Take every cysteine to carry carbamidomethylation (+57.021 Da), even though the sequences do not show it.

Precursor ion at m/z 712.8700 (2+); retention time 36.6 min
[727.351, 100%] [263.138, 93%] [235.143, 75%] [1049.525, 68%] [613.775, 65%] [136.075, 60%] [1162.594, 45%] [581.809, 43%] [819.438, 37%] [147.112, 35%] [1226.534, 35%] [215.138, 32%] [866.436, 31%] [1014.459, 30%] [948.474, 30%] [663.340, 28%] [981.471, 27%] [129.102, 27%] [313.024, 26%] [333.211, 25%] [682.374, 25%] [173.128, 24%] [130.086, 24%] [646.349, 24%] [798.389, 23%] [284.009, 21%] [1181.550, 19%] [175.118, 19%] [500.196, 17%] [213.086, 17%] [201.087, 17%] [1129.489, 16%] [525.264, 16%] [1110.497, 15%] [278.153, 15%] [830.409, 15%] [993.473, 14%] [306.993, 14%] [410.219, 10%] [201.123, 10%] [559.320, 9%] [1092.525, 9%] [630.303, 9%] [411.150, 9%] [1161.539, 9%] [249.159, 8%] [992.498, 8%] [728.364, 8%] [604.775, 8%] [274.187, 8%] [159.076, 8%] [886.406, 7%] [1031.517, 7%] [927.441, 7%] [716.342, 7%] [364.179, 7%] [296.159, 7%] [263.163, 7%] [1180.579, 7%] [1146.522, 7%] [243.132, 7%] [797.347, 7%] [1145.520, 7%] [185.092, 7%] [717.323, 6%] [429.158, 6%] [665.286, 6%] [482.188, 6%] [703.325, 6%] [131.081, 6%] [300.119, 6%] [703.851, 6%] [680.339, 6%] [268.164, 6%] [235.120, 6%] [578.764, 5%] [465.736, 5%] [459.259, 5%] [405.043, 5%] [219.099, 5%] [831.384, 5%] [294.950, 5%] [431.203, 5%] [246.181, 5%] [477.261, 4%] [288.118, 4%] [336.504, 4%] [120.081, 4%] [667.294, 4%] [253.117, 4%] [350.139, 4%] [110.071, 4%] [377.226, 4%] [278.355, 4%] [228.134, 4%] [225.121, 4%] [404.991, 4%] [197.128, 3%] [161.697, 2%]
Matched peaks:
263.14,b2
235.14,a2
1049.53,y9
136.08,immonium Y
1162.59,y10
581.81,y10++
819.44,y7
147.11,y1
215.14,int. IT
948.47,y8
663.34,y11++
129.10,y1-H2O
333.21,y3
682.37,y6
130.09,y1-NH3
525.26,y9++
830.41,b7
993.47,b8
410.22,y7++
1092.53,b9
1161.54,b10-H2O
1031.52,y9-H2O
465.74,y8-H2O++
459.26,b4-H2O
246.18,y2
477.26,b4
110.07,immonium H
197.13,int. IT-H2O
Putative peptide: VYITEHSYVSVK
Chance of being right: 99%
Molecular formula: C66H101N15O20; Theoretical neutral mass: 1423.7347 Da; Precursor error: -6.5 ppm; From protein: Rap guanine nucleotide exchange factor 5 (RAPGEF5, Q92565); Residues: 247-258; Taxon: Homo sapiens; Order not fixed by the main ion series: none

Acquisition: Source species: Homo sapiens. Peptide fragmentation: HCD.